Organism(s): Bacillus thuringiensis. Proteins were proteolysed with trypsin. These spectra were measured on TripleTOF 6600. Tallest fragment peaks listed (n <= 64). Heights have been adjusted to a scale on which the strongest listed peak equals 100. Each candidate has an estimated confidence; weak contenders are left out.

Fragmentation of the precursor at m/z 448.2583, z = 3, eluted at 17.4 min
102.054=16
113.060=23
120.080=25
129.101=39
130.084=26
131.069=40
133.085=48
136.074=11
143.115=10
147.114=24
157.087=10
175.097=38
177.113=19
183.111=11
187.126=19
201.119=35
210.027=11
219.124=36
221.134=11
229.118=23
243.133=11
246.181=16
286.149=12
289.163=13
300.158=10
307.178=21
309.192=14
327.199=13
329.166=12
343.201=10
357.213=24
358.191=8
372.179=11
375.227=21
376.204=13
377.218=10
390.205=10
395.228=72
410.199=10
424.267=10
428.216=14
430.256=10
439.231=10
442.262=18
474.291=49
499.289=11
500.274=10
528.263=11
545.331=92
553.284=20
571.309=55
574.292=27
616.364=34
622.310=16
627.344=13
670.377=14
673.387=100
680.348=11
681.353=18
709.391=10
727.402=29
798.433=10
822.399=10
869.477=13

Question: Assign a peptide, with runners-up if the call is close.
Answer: AKLEEVGAAVEVK [near certain]

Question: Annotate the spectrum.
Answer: {"y7": 673.39, "y5": 545.33, "b5": 571.31, "y4": 474.29, "y1-H2O": 129.10, "y6": 616.36, "b7": 727.40, "y1-NH3": 130.08, "y3-H2O": 357.21, "y1": 147.11, "y3": 375.23, "b4": 442.26, "E immonium": 102.05, "y2": 246.18, "b6": 670.38, "b9": 869.48, "b2-NH3": 183.11, "int. LEE": 372.18, "b8": 798.43, "int. AVE": 300.16, "b7-H2O": 709.39, "int. KLEE": 500.27, "y3-NH3": 358.19}

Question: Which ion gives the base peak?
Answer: The peak at m/z 673.387 is the ion y7, which here means the last 7 residues (GAAVEVK), charge 1+.

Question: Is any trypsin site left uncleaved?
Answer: 1, located after K2.

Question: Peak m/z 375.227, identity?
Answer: The m/z 375.227 peak is y3, meaning the last 3 residues (EVK), charge 1+.

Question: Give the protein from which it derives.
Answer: Large ribosomal subunit protein bL12 (rplL, Q6HPR8), residues 107 to 119.